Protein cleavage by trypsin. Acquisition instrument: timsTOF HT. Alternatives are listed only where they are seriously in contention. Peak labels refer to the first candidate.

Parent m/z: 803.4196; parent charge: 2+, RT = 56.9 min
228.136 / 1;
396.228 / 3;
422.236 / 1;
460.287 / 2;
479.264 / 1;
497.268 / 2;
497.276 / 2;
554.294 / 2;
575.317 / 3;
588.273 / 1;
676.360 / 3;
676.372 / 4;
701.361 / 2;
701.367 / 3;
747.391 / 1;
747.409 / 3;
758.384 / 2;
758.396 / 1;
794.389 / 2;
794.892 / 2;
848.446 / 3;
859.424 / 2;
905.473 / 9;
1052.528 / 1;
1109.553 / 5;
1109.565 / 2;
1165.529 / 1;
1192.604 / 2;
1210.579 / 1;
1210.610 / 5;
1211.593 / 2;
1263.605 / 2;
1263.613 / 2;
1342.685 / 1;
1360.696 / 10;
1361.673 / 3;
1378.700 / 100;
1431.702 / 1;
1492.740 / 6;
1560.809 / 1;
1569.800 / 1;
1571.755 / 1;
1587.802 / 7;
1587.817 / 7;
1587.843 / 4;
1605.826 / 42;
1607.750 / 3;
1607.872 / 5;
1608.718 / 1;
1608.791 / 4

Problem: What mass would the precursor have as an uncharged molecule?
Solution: 1604.825 Da, the result of (m/z minus 1.00728) times 2.

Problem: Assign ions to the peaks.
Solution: 460.287 y4, 575.317 y5 +N(deam), 676.360 y6 +T, 747.391 y7 +A, 848.446 y8 +T, 905.473 y9 +G, 1052.528 y10 +F, 1109.553 y11 +G, 1210.610 y12 +T, 1378.700 y14 +PA, 1492.740 y15 +N, 228.136 b2 +LN, 396.228 b4 +PA, 497.276 b5 +T, 554.294 b6 +G, 701.361 b7 +F, 758.384 b8 +G, 859.424 b9 +T, 1431.702 b15, 1192.604 y12-H2O, 1263.613 y13-H2O, 1360.696 y14-H2O, 1361.673 y14-NH3, 479.264 b5-H2O, 794.892 p-NH3 2+, 1605.826 p

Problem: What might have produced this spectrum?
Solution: LNPATGFGTATN(deam)ATLR - 99%

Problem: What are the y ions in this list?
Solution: y4, y5, y6, y7, y8, y9, y10, y11, y12, y14 and y15.

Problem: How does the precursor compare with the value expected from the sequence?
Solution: The m/z calculates to 803.4152, so the error is +5.5 ppm.